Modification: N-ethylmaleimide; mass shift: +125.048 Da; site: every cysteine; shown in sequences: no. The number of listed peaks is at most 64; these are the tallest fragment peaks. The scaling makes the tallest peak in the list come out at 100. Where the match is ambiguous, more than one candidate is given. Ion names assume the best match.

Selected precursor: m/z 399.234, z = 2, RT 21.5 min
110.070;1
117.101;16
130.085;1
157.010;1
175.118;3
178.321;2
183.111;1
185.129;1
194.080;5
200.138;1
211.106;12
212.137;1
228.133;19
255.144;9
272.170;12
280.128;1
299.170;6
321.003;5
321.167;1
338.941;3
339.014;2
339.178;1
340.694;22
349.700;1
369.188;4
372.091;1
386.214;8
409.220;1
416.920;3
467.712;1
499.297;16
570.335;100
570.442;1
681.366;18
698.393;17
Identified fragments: 175.118 y1, 185.129 internal AL, 200.138 a2, 211.106 b2-NH3, 228.133 b2, 255.144 y2-NH3, 272.170 y2, 299.170 b3, 349.700 y6²⁺, 369.188 y3-NH3, 386.214 y3, 499.297 y4, 570.335 y5, 681.366 y6-NH3, 698.393 y6
Best hit: VQALNPR (99%)
Mods: none
Elemental formula: C34H60N12O10
Monoisotopic mass: 796.4555 Da
Share of listed intensity explained: 76%
Bond coverage: 6 of 6
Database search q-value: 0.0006

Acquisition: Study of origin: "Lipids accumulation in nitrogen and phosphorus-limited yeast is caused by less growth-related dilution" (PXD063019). Species listed for the study: Yarrowia lipolytica and Rhodotorula toruloides. Sample details: strain: IFO0880; material: cells; method: label-free data-dependent acquisition, Orbitrap Fusion Lumos. The digesting enzyme was trypsin. The spectra were recorded with HCD fragmentation.